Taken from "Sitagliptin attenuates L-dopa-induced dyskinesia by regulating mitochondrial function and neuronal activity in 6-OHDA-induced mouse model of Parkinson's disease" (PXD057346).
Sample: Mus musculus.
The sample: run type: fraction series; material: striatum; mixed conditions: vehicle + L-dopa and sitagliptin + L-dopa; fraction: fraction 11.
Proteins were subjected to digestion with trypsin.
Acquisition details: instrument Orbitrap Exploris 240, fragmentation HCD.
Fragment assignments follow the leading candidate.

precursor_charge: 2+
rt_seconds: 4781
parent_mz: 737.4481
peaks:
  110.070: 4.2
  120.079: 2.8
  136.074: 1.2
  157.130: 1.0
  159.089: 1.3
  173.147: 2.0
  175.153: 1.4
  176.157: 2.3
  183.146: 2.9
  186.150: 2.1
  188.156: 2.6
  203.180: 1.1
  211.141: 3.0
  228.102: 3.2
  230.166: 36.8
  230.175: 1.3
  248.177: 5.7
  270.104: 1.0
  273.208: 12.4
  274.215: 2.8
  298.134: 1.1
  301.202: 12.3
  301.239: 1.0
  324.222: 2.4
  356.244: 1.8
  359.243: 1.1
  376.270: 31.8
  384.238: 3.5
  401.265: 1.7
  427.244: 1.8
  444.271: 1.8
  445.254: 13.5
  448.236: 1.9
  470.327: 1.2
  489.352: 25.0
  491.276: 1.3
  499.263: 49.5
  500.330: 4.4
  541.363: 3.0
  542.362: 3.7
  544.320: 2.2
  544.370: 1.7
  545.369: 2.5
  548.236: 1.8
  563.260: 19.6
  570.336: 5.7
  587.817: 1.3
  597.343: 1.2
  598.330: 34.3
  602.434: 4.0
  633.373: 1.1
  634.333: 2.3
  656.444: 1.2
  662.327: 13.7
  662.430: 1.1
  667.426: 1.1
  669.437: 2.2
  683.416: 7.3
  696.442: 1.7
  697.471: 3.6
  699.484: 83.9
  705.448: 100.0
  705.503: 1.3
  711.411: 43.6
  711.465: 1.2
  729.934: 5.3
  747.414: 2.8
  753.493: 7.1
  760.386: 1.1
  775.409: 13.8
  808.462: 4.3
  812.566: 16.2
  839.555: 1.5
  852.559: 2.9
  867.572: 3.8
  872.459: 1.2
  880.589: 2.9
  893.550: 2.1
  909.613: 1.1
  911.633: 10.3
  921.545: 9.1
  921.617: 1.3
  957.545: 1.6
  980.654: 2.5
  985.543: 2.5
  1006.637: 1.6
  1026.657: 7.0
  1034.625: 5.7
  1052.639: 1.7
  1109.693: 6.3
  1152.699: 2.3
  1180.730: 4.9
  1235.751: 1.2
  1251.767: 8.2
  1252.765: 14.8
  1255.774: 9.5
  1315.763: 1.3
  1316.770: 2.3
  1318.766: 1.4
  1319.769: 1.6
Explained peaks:
230.166,cleaved tag
273.208,a(1)+
301.202,b(1)+
324.222,internal LPI
359.243,y(1)-NH3+
376.270,y(1)+
384.238,b(2)-CH4SO+
448.236,b(2)+
489.352,y(2)+
499.263,b(3)-CH4SO+
563.260,b(3)+
598.330,b(4)-CH4SO+
602.434,y(3)+
634.333,a(4)+
662.327,b(4)+
699.484,y(4)+
705.448,parent-CH4SO++
711.411,b(5)-CH4SO+
747.414,a(5)+
775.409,b(5)+
808.462,b(6)-CH4SO+
812.566,y(5)+
872.459,b(6)+
911.633,y(6)+
921.545,b(7)-CH4SO+
957.545,a(7)+
985.543,b(7)+
1026.657,y(7)+
1034.625,b(8)-CH4SO+
1109.693,y(8)-CH4SO+
Top hit: (tmt)-AM(ox)DVLPILK(tmt) (confidence 0.99)
PTMs: a TMT 6/10/11-plex tag on the N-terminus, oxidation on M2 and a TMT 6/10/11-plex tag on K9
Matched intensity: 74%
Bonds covered: 8 of 8
Organism: Mus musculus